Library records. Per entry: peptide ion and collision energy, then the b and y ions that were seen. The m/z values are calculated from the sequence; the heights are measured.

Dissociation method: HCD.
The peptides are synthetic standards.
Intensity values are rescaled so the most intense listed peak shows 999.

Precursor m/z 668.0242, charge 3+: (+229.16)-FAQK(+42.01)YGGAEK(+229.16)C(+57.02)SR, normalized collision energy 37
- 175.119 = 619 (y1)
- 262.151 = 210 (y2)
- 373.724 = 639 (b4^2+)
- 377.239 = 999 (b1)
- 390.223 = 719 (y4^2+)
- 422.182 = 180 (y3)
- 448.276 = 599 (b2)
- 454.745 = 80 (y5^2+)
- 455.255 = 100 (b5^2+)
- 483.766 = 120 (b6^2+)
- 490.263 = 130 (y6^2+)
- 512.277 = 70 (b7^2+)
- 518.774 = 210 (y7^2+)
- 547.285 = 350 (y8^2+)
- 576.334 = 839 (b3)
- 628.816 = 420 (y9^2+)
- 713.869 = 330 (y10^2+)
- 746.440 = 909 (b4)
- 777.898 = 280 (y11^2+)
- 779.440 = 180 (y4)
- 790.945 = 190 (b10^2+)
- 813.417 = 869 (y12^2+)
- 870.961 = 120 (b11^2+)
- 908.482 = 90 (y5)
- 909.503 = 220 (b5)
- 914.477 = 440 (b12^2+)
- 966.525 = 130 (b6)
- 979.519 = 60 (y6)
- 1023.546 = 110 (b7)
- 1036.541 = 130 (y7)
- 1093.562 = 420 (y8)
- 1094.583 = 230 (b8)
- 1223.626 = 100 (b9)
- 1256.625 = 270 (y9)
- 1426.731 = 80 (y10)

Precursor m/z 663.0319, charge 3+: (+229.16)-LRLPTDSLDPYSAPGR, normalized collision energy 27
- 175.119 = 10 (y1)
- 329.193 = 20 (y3)
- 374.193 = 70 (y7^2+)
- 400.230 = 10 (y4)
- 431.706 = 10 (y8^2+)
- 463.287 = 370 (b6^2+)
- 487.262 = 30 (y5)
- 506.803 = 20 (b7^2+)
- 563.345 = 40 (b8^2+)
- 620.859 = 999 (b9^2+)
- 650.326 = 20 (y6)
- 669.385 = 20 (b10^2+)
- 747.378 = 430 (y7)
- 750.917 = 20 (b11^2+)
- 794.433 = 10 (b12^2+)
- 829.951 = 20 (b13^2+)
- 862.405 = 20 (y8)
- 1062.521 = 50 (y10)
- 1240.710 = 10 (b9)

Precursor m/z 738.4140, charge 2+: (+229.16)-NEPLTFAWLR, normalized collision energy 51
- 175.119 = 809 (y1)
- 288.203 = 100 (y2)
- 344.213 = 789 (b1)
- 397.221 = 20 (y6^2+)
- 473.256 = 999 (b2)
- 545.319 = 50 (y4)
- 570.308 = 300 (b3)
- 683.393 = 320 (b4)
- 692.388 = 30 (y5)
- 784.440 = 200 (b5)
- 793.436 = 30 (y6)
- 931.509 = 50 (b6)
- 1003.572 = 80 (y8)

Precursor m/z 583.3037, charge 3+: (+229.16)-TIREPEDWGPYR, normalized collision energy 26
- 175.119 = 140 (y1)
- 300.705 = 40 (b3^2+)
- 339.672 = 20 (y5^2+)
- 365.226 = 140 (b4^2+)
- 435.235 = 10 (y3)
- 444.302 = 20 (b2)
- 478.274 = 60 (b6^2+)
- 492.257 = 60 (y4)
- 510.233 = 30 (y8^2+)
- 535.788 = 999 (b7^2+)
- 628.827 = 30 (b8^2+)
- 657.338 = 160 (b9^2+)
- 678.336 = 509 (y5)
- 705.864 = 30 (b10^2+)
- 787.396 = 180 (b11^2+)
- 793.363 = 60 (y6)
- 922.405 = 20 (y7)
- 1019.458 = 70 (y8)

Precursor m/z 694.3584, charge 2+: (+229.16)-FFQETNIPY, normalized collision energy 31
- 182.081 = 10 (y1)
- 279.134 = 889 (y2)
- 377.239 = 30 (b1)
- 392.218 = 10 (y3)
- 524.307 = 90 (b2)
- 652.366 = 130 (b3)
- 781.408 = 170 (b4)
- 882.456 = 150 (b5)
- 996.499 = 999 (b6)
- 1109.583 = 430 (b7)

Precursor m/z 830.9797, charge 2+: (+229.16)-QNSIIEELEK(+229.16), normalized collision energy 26
- 358.229 = 719 (b1)
- 376.276 = 999 (y1)
- 472.272 = 310 (b2)
- 505.318 = 400 (y2)
- 559.304 = 420 (b3)
- 618.402 = 569 (y3)
- 672.388 = 849 (b4)
- 747.445 = 500 (y4)
- 785.472 = 639 (b5)
- 876.488 = 649 (y5)
- 914.514 = 599 (b6)
- 989.572 = 809 (y6)
- 1043.557 = 589 (b7)
- 1102.656 = 260 (y7)
- 1156.641 = 350 (b8)
- 1189.688 = 270 (y8)
- 1285.684 = 639 (b9)
- 1303.731 = 719 (y9)

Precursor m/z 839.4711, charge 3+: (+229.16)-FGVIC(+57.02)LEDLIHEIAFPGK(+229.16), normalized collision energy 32
- 265.679 = 30 (y3^2+)
- 376.276 = 480 (y1)
- 433.297 = 140 (y2)
- 530.350 = 999 (y3)
- 533.328 = 110 (b3)
- 564.324 = 170 (y8^2+)
- 646.413 = 110 (b4)
- 677.418 = 370 (y4)
- 748.456 = 410 (y5)
- 763.916 = 200 (b11^2+)
- 806.443 = 110 (b5)
- 828.437 = 320 (b12^2+)
- 861.540 = 290 (y6)
- 884.979 = 120 (b13^2+)
- 919.527 = 50 (b6)
- 920.497 = 160 (b14^2+)
- 990.582 = 200 (y7)
- 1127.641 = 130 (y8)
- 1163.597 = 210 (b8)
- 1276.681 = 140 (b9)
- 1389.765 = 200 (b10)

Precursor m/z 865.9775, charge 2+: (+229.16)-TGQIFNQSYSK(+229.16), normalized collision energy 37
- 331.218 = 260 (b1)
- 376.276 = 370 (y1)
- 388.239 = 210 (b2)
- 463.308 = 410 (y2)
- 516.298 = 999 (b3)
- 626.371 = 220 (y3)
- 629.382 = 460 (b4)
- 713.403 = 320 (y4)
- 776.450 = 250 (b5)
- 841.462 = 150 (y5)
- 890.493 = 250 (b6)
- 955.505 = 200 (y6)
- 1018.552 = 190 (b7)
- 1102.573 = 220 (y7)
- 1105.584 = 120 (b8)
- 1215.657 = 80 (y8)
- 1268.647 = 40 (b9)
- 1343.716 = 20 (y9)
- 1355.679 = 30 (b10)
- 1400.737 = 60 (y10)

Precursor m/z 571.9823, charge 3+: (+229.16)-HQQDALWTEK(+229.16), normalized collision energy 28
- 303.687 = 30 (y3^2+)
- 312.177 = 40 (b3^2+)
- 367.229 = 40 (b1)
- 369.690 = 430 (b4^2+)
- 376.276 = 180 (y1)
- 396.726 = 80 (y4^2+)
- 405.209 = 999 (b5^2+)
- 461.751 = 260 (b6^2+)
- 495.288 = 30 (b2)
- 505.318 = 290 (y2)
- 554.790 = 100 (b7^2+)
- 605.314 = 40 (b8^2+)
- 606.366 = 500 (y3)
- 623.346 = 10 (b3)
- 738.373 = 40 (b4)
- 792.445 = 220 (y4)
- 809.410 = 120 (b5)
- 905.529 = 30 (y5)
- 922.494 = 220 (b6)
- 1108.574 = 10 (b7)

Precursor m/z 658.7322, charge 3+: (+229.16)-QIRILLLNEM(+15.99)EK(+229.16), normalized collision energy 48
- 253.163 = 299 (y2^2+)
- 314.211 = 968 (b3^2+)
- 358.229 = 917 (b1)
- 370.753 = 309 (b4^2+)
- 376.276 = 999 (y1)
- 427.295 = 536 (b5^2+)
- 471.313 = 422 (b2)
- 483.837 = 433 (b6^2+)
- 505.318 = 546 (y2)
- 540.379 = 216 (b7^2+)
- 597.400 = 350 (b8^2+)
- 627.414 = 124 (b3)
- 661.922 = 134 (b9^2+)
- 740.498 = 51 (b4)
- 853.582 = 103 (b5)
- 966.666 = 124 (b6)
- 1079.750 = 51 (b7)
- 1193.793 = 62 (b8)
- 1322.836 = 31 (b9)
- 1598.914 = 10 (b11)

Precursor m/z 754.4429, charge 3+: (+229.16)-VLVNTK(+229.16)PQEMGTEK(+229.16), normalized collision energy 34
- 329.239 = 649 (b1)
- 376.276 = 310 (y1)
- 442.323 = 470 (b2)
- 505.318 = 120 (y2)
- 541.391 = 330 (b3)
- 557.373 = 999 (b6^2+)
- 574.795 = 80 (y8^2+)
- 606.366 = 110 (y3)
- 655.434 = 160 (b4)
- 663.387 = 350 (y4)
- 669.929 = 140 (b8^2+)
- 734.450 = 440 (b9^2+)
- 753.424 = 170 (y9^2+)
- 756.482 = 140 (b5)
- 794.428 = 300 (y5)
- 799.971 = 200 (b10^2+)
- 803.947 = 150 (y10^2+)
- 828.481 = 90 (b11^2+)
- 860.969 = 290 (y11^2+)
- 879.005 = 40 (b12^2+)
- 910.503 = 290 (y12^2+)
- 923.471 = 150 (y6)
- 943.526 = 150 (b13^2+)
- 967.045 = 579 (y13^2+)
- 1051.529 = 50 (y7)
- 1113.740 = 110 (b6)
- 1148.582 = 949 (y8)

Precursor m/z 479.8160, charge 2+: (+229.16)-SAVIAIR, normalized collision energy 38
- 175.119 = 999 (y1)
- 288.203 = 60 (y2)
- 317.202 = 110 (b1)
- 359.240 = 60 (y3)
- 388.239 = 230 (b2)
- 472.324 = 80 (y4)
- 487.308 = 749 (b3)
- 571.393 = 70 (y5)
- 600.392 = 689 (b4)
- 642.430 = 120 (y6)
- 671.429 = 819 (b5)
- 784.513 = 120 (b6)

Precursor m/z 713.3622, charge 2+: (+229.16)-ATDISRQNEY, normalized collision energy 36
- 182.081 = 50 (y1)
- 301.207 = 220 (b1)
- 311.124 = 10 (y2)
- 402.255 = 100 (b2)
- 425.167 = 10 (y3)
- 437.253 = 190 (b6^2+)
- 455.225 = 10 (y7^2+)
- 501.283 = 50 (b7^2+)
- 517.282 = 999 (b3)
- 553.225 = 20 (y4)
- 558.304 = 110 (b8^2+)
- 622.825 = 220 (b9^2+)
- 630.366 = 340 (b4)
- 709.326 = 30 (y5)
- 717.398 = 200 (b5)
- 796.358 = 60 (y6)
- 873.499 = 30 (b6)
- 909.442 = 430 (y7)
- 1024.469 = 60 (y8)
- 1125.517 = 120 (y9)